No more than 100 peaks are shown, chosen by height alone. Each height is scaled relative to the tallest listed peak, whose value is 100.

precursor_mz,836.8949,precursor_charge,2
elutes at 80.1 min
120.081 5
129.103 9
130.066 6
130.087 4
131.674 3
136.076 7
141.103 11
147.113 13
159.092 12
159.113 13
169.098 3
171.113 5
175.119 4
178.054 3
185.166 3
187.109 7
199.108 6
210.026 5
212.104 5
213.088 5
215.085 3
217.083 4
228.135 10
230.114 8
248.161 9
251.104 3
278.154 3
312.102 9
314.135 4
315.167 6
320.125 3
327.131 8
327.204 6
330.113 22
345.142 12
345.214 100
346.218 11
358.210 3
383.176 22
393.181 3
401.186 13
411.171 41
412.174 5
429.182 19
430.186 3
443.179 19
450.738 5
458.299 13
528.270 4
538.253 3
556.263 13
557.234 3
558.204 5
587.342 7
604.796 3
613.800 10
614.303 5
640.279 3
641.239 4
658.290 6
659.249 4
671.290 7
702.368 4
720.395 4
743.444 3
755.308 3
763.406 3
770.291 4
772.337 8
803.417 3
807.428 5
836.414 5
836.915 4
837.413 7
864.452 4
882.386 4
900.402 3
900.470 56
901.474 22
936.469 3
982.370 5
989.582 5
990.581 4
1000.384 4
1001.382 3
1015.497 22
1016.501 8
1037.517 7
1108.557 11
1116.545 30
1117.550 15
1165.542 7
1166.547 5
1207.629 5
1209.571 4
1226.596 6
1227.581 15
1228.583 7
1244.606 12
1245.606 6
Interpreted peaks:
mz,ion
147.11,y1 +K
248.16,y2 +T
345.21,y3 +P
458.30,y4 +I
587.34,y5 +E
702.37,y6 +D
803.42,y7 +T
900.47,y8 +P
450.74,y8^2+
1015.50,y9 +D
1116.55,y10 +T
1244.61,y11 +Q
330.11,b3 +C[Pyro-carbamidomethyl]VS
429.18,b4 +V
658.29,b6 +QT
129.10,y1-H2O
130.09,y1-NH3
327.20,y3-H2O
1226.60,y11-H2O
1227.58,y11-NH3
613.80,y11-H2O^2+
312.10,b3-H2O
411.17,b4-H2O
640.28,b6-H2O
755.31,b7-H2O
215.09,a2
401.19,a4
159.11,internal VS-CO
169.10,internal VS-H2O
171.11,internal PT-CO
187.11,internal VS
199.11,internal PT
212.10,internal QT-H2O
213.09,internal DP
217.08,internal TD
228.14,internal VQ
230.11,internal QT
314.14,internal TDP
315.17,internal SVQ
327.13,internal QTD-H2O
345.14,internal QTD
443.18,internal PTDE
556.26,internal PTDEI
346.22,y3 iso1
412.17,b4-H2O iso1
430.19,b4 iso1
614.30,y11-H2O^2+ iso1
901.47,y8 iso1
1016.50,y9 iso1
1117.55,y10 iso1
1228.58,y11-NH3 iso1
1245.61,y11 iso1
Candidates:
1. C[Pyro-carbamidomethyl]VSVQTDPTDEIPTK	70%

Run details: The sample was sourced from Homo sapiens. Sample details: strain: A375 melanoma cell line; material: cells; extract: streptavidin enrichment of biotinylated proteins. The digestion used trypsin. Spectra from Q Exactive, fragmentation method HCD.